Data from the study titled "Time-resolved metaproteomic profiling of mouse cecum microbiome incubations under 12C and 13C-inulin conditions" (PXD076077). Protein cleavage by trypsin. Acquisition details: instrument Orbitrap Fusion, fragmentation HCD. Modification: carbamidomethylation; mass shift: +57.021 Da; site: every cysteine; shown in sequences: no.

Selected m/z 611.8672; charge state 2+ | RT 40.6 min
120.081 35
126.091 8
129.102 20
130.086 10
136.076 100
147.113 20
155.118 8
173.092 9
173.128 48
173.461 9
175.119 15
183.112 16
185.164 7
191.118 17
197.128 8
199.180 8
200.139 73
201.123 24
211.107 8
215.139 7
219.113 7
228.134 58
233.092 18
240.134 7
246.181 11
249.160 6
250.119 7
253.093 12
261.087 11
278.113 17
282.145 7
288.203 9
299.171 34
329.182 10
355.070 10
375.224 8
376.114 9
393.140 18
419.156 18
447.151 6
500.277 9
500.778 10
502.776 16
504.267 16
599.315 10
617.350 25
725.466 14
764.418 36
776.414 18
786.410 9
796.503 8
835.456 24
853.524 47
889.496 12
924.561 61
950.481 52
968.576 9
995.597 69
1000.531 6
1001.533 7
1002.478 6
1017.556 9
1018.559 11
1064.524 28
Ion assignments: 175.119 is y_1, 200.139 is a_2, 211.107 is b_2-NH3, 228.134 is b_2, 282.145 is b_3-NH3, 288.203 is y_2, 299.171 is b_3, 725.466 is y_6, 796.503 is y_7, 853.524 is y_8, 924.561 is y_9, 995.597 is y_10
Best hit: NLAAGANPIILR
Confidence: 65%
Also possible: NIAAGANPIILR (confidence 35%)
Leucine and isoleucine cannot be told apart here.